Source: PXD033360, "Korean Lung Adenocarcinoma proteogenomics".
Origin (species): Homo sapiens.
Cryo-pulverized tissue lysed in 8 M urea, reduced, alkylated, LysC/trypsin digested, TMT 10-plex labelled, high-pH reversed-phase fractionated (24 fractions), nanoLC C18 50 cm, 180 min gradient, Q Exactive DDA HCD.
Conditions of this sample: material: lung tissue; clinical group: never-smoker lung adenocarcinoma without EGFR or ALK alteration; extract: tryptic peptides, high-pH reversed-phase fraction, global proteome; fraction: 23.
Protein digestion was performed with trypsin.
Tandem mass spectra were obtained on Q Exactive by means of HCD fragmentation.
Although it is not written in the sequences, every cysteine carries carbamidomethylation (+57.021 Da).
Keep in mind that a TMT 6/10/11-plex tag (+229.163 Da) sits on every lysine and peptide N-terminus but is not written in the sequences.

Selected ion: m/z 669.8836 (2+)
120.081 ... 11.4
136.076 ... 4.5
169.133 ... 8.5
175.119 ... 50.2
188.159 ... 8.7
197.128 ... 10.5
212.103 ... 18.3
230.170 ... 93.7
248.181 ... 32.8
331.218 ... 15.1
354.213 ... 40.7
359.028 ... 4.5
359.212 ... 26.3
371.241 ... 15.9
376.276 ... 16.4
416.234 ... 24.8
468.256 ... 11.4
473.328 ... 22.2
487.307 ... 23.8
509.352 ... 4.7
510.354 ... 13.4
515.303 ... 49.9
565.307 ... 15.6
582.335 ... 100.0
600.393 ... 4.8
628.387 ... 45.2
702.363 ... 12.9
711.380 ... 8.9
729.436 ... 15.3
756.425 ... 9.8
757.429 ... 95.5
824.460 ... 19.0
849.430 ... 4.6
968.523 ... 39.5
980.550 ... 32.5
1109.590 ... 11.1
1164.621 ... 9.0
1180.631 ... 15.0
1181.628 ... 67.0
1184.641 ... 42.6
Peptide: EGVLEPNPVR
Chance of being right: 0.99
Could also be: -
Modified residues: only the fixed ones
Chemical formula: C56[13C]4H100N15[15N]O18
From protein: Coiled-coil domain-containing protein 9 (CCDC9, Q9Y3X0)
Protein's organism: Homo sapiens
Residues whose order the peaks leave open: P6-N7, P8-V9
Assignments: 175.119 -> y(1), 371.241 -> y(3), 582.335 -> y(5), 711.380 -> y(6), 824.460 -> y(7), 980.550 -> y(9), 359.212 -> b(1), 416.234 -> b(2), 515.303 -> b(3), 628.387 -> b(4), 757.429 -> b(5), 968.523 -> b(7), 354.213 -> y(3)-NH3, 468.256 -> y(4)-NH3, 565.307 -> y(5)-NH3, 331.218 -> a(1), 487.307 -> a(3), 600.393 -> a(4), 729.436 -> a(5), 169.133 -> internal PV-CO, 197.128 -> internal PV, 212.103 -> internal PN, 230.170 -> cleaved tag